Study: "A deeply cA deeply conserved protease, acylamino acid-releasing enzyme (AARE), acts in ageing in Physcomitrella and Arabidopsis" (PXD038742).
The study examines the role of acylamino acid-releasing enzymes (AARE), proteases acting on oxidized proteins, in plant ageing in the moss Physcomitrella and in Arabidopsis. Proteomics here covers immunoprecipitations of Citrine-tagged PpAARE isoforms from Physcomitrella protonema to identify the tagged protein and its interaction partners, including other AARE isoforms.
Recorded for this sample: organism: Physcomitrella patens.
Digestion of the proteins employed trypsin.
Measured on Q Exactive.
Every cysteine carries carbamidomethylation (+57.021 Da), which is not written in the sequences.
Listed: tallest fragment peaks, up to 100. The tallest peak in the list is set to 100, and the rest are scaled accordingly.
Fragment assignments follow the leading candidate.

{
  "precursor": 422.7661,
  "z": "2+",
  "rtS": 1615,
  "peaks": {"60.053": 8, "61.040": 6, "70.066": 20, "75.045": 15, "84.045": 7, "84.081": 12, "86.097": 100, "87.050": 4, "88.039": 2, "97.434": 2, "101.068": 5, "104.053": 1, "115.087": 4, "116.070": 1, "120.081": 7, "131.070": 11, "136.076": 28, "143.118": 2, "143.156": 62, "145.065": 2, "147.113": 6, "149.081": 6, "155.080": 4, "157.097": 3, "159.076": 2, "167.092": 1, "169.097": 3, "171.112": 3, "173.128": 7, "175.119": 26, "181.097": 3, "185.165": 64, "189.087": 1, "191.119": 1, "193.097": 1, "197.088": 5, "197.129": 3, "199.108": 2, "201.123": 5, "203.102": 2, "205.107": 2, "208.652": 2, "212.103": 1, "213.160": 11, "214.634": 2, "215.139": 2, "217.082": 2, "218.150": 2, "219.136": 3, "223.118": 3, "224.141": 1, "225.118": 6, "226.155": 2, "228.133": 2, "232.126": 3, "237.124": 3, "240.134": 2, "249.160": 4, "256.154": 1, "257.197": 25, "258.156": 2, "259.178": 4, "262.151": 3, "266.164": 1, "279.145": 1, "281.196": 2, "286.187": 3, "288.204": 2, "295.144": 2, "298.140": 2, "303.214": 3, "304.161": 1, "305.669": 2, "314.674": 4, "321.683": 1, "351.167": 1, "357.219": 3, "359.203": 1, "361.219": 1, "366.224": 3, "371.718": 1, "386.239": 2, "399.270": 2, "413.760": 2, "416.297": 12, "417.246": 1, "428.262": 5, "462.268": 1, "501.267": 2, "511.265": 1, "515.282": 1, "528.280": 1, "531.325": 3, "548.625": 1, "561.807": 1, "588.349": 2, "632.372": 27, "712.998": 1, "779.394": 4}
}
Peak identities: 175.119 y1+ +R, 303.214 y2+ +K, 416.297 y3+ +I, 531.325 y4+ +D, 266.164 y4++, 632.372 y5+ +T, 366.224 y6++ +V, 213.160 b2+ +LV, 286.187 y2-NH3+, 399.270 y3-NH3+, 357.219 y6-H2O++, 185.165 a2+, 413.760 precursor-H2O++, 173.128 VT-CO internal, 189.087 TD-CO internal, 201.123 VT internal, 217.082 TD internal, 84.081 Imm-K-NH3, 86.097 Imm-L/I, 88.039 Imm-D
Potential peptides: {"LVTDIKR": "confident"}
Formula: C37H69N11O11
Error: -0.2 ppm
Cleavages seen: 6 of 6
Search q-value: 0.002